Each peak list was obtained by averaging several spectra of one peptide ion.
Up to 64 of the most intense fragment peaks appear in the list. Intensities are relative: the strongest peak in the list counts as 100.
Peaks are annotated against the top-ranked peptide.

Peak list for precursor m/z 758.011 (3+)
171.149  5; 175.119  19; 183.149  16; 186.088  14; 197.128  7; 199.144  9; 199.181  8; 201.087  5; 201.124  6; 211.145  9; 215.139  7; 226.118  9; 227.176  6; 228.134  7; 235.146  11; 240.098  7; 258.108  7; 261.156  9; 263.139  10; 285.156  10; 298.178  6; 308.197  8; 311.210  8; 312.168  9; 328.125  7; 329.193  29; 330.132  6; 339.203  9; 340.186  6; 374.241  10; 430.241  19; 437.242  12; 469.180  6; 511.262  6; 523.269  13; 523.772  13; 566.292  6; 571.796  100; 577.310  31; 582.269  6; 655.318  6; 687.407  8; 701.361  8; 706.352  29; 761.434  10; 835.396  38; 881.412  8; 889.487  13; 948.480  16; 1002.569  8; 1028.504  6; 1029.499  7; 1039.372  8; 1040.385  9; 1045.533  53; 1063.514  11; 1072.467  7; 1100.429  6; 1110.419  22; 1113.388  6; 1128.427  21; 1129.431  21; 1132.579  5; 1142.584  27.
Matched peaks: 175.12 y1, 329.19 y3, 430.24 y4, 577.31 y5, 706.35 y6, 835.40 y7, 948.48 y8, 1045.53 y9, 523.27 y9 2+, 1142.58 y10, 571.80 y10 2+, 312.17 y3-NH3, 1028.50 y9-NH3, 183.15 int(PL-CO), 211.15 int(PL), 308.20 int(PPL), 340.19 int(PLE), 437.24 int(PPLE), 469.18 int(HAME), 523.77 y9 2+ isotope, 1029.50 y9-NH3 isotope
Interpretation: CPHAMEICSSAPPLEEFTPGR - 0.90
Modified residues: none; Formula: C97H150N26O31S3; Intensity explained: 55%; Species: Escherichia coli

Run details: Species of origin: Escherichia coli. Fragmentation type: HCD.